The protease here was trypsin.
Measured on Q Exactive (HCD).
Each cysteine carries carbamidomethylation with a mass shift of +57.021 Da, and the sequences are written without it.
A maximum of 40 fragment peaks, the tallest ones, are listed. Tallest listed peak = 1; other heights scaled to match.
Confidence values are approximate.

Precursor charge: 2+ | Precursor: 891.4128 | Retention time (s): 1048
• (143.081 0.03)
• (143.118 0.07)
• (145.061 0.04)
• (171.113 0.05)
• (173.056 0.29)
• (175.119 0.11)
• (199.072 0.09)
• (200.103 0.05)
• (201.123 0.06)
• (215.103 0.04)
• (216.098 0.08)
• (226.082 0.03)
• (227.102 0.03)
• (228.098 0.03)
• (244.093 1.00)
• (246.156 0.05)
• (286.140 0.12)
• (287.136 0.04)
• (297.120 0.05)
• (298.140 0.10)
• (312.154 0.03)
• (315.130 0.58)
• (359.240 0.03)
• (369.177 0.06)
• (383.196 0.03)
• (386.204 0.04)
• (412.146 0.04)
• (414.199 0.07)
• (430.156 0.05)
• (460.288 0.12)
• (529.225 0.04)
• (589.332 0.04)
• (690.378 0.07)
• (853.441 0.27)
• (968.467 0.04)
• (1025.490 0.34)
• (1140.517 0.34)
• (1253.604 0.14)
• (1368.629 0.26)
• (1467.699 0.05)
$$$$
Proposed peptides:
  DGAAVDIDGDYTETLAR (very high, 99%)
Modifications: none
Theoretical neutral mass: 1780.8115 Da
Precursor error: -0.3 ppm
Intensity explained: 90%
Bonds covered: 15 of 16
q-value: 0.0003
Precursor neutral mass: 1780.811 Da
Order not shown by the fragments: D1-G2
Annotation: internal-AA = 143.08; internal-AV-CO = 143.12; a2+ = 145.06; internal-AV = 171.11; b2+ = 173.06; y1+ = 175.12; internal-GAA = 200.10; internal-VD = 215.10; a3+ = 216.10; b3-H2O+ = 226.08; b3+ = 244.09; y2+ = 246.16; internal-AVD = 286.14; a4+ = 287.14; b4-H2O+ = 297.12; b4+ = 315.13; y3+ = 359.24; a5+ = 386.20; b5+ = 414.20; y4+ = 460.29; b6+ = 529.23; y5+ = 589.33; y6+ = 690.38; y7+ = 853.44; y8+ = 968.47; y9+ = 1025.49; y10+ = 1140.52; y11+ = 1253.60; y12+ = 1368.63; y13+ = 1467.70